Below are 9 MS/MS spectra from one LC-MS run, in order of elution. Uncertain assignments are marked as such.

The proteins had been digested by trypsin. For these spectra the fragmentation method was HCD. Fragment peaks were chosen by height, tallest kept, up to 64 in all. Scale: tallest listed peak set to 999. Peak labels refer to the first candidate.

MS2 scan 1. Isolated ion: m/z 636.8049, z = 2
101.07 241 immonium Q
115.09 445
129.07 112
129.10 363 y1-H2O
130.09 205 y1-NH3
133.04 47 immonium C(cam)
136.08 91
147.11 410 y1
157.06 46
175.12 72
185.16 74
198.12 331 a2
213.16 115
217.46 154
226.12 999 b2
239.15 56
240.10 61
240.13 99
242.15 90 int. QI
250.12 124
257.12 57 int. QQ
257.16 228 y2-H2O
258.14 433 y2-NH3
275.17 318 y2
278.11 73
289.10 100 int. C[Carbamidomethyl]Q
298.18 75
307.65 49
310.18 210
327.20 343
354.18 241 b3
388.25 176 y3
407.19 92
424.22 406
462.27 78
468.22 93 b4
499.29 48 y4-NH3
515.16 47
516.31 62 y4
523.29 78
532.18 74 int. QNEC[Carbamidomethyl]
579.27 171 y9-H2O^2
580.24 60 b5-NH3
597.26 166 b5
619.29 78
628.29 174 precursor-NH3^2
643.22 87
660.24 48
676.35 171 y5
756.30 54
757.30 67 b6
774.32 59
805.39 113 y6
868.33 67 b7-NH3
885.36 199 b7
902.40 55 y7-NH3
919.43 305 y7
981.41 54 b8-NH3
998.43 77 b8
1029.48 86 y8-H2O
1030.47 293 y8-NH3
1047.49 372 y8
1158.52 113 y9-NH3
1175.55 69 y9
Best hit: PQQNEC[Carbamidomethyl]QIQK
Assignment confidence: very high
Precursor error: +1.9 ppm
Observed mass: 1271.595 Da

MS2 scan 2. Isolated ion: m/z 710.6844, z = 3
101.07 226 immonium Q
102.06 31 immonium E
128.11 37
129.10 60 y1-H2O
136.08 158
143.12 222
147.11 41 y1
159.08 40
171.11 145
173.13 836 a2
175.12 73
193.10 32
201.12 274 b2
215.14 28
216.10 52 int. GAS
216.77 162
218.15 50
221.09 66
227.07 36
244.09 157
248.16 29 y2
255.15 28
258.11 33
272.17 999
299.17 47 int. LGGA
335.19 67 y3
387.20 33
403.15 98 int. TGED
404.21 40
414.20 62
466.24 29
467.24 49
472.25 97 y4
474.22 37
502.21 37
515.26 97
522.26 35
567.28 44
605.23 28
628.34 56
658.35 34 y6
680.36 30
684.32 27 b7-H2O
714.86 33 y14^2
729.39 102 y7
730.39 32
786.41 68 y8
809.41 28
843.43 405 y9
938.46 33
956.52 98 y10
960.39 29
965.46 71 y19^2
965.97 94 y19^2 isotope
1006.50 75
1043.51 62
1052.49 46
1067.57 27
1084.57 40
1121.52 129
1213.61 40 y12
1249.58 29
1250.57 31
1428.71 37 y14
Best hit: TVTGEDVSQE[Methyl]NLGGASVHSTK
Assignment confidence: low
Observed mass: 2129.031 Da

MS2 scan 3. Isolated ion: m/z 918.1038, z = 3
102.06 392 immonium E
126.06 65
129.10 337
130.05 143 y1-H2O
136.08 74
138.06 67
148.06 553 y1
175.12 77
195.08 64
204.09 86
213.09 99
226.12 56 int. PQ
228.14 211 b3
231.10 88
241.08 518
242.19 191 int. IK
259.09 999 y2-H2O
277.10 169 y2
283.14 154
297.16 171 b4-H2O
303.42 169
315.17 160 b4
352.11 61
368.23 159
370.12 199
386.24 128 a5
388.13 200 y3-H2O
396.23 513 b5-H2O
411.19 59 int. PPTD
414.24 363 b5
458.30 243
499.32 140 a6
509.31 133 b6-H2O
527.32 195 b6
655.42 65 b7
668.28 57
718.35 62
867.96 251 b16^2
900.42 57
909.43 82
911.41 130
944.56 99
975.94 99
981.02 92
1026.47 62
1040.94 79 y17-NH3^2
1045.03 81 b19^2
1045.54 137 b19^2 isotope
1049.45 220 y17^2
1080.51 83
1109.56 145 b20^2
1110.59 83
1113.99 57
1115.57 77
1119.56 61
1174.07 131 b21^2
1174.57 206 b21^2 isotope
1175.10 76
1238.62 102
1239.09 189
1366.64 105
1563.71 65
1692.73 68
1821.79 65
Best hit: GGLSVIKPPTDEQQQRPQEEEEEE
Assignment confidence: high
Precursor error: +2.2 ppm
Observed mass: 2751.290 Da

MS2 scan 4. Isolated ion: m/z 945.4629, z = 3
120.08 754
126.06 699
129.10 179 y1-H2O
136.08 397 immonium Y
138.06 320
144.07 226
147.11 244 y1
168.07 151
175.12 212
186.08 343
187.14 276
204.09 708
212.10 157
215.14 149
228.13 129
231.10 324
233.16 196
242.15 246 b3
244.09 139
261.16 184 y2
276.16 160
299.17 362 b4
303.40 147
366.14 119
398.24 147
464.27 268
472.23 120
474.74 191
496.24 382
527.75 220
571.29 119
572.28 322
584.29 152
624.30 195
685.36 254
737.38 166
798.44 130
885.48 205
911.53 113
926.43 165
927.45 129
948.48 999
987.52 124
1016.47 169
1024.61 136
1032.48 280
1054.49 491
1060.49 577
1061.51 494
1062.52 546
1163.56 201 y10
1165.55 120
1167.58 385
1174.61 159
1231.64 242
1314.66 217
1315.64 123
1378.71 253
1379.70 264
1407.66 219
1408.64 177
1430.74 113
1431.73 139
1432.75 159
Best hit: LGAGQNATVAVMSYSGYDIEDAIVM[Oxidation]NK as its M+1 isotope
Assignment confidence: very low
Observed mass: 2833.367 Da (M+1 peak)

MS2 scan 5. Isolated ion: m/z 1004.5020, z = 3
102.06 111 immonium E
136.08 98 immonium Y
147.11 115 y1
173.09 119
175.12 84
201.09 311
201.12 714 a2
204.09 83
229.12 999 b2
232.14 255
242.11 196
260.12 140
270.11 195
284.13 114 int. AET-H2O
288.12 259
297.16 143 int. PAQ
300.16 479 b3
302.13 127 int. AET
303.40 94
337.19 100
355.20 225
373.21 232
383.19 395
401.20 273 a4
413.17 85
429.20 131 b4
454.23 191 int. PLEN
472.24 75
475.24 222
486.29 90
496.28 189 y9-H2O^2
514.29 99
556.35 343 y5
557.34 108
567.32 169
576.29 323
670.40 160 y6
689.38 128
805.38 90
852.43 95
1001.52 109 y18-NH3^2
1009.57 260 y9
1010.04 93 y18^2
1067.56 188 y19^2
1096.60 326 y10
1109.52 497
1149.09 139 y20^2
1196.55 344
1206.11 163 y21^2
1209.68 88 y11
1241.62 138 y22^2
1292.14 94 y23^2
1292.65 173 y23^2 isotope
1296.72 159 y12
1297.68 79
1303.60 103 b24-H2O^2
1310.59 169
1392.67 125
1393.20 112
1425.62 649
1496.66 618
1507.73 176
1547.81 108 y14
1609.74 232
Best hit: VEAETANYN[Deamidated]QMVINHSISPLENPAQIK
Assignment confidence: high
Precursor error: +4.5 ppm
Observed mass: 3010.484 Da

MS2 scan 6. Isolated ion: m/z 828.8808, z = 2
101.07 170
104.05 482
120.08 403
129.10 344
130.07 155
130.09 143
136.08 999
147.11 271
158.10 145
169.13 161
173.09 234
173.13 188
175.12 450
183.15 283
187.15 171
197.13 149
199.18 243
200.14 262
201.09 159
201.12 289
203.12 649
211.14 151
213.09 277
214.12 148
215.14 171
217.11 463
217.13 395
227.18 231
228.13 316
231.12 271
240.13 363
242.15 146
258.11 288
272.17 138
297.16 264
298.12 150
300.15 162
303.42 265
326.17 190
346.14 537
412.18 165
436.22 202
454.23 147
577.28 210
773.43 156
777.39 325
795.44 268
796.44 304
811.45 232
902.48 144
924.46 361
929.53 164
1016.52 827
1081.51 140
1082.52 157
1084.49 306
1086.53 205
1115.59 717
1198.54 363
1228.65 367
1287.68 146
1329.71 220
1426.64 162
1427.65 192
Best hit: not identified
Observed mass: 1655.747 Da

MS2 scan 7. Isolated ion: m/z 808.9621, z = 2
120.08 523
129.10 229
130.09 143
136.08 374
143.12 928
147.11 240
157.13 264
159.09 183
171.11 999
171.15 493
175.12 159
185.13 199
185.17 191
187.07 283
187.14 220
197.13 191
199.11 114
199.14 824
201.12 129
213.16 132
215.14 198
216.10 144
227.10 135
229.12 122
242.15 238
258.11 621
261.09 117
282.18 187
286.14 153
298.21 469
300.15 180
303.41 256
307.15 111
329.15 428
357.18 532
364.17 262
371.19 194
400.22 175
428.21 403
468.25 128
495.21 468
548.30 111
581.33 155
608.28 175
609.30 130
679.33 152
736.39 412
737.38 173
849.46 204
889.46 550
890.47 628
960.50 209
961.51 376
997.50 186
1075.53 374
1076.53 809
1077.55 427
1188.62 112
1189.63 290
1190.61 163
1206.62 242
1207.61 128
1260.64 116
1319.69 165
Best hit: no confident match
Observed mass: 1615.910 Da

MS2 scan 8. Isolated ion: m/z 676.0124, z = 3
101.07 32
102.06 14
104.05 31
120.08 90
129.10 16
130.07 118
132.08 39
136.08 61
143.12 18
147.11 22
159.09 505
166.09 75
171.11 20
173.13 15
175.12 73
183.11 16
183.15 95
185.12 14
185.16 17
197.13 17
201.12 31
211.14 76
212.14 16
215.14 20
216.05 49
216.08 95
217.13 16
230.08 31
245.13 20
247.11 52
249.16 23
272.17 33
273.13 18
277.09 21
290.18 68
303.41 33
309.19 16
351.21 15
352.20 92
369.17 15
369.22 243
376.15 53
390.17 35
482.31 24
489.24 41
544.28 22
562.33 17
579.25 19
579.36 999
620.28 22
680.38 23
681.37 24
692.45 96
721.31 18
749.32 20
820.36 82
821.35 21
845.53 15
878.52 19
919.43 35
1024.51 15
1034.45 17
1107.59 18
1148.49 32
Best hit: none found
Observed mass: 2025.015 Da

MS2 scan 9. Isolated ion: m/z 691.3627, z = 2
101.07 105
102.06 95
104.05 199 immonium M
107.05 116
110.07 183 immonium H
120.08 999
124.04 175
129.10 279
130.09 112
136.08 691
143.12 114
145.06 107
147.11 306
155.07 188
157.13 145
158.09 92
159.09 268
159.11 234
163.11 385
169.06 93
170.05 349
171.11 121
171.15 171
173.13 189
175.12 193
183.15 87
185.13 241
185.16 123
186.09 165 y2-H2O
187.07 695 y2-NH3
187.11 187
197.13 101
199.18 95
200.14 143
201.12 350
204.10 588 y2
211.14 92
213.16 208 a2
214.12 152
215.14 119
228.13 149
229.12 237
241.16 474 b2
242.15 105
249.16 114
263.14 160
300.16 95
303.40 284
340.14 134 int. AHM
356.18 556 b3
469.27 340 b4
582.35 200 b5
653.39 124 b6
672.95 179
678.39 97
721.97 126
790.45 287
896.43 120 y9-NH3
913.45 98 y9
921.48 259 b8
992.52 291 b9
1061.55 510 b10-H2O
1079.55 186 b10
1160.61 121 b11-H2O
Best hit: [Formyl]-VLDLIAHMASVNA
Assignment confidence: high
Precursor error: +2.7 ppm
Observed mass: 1380.711 Da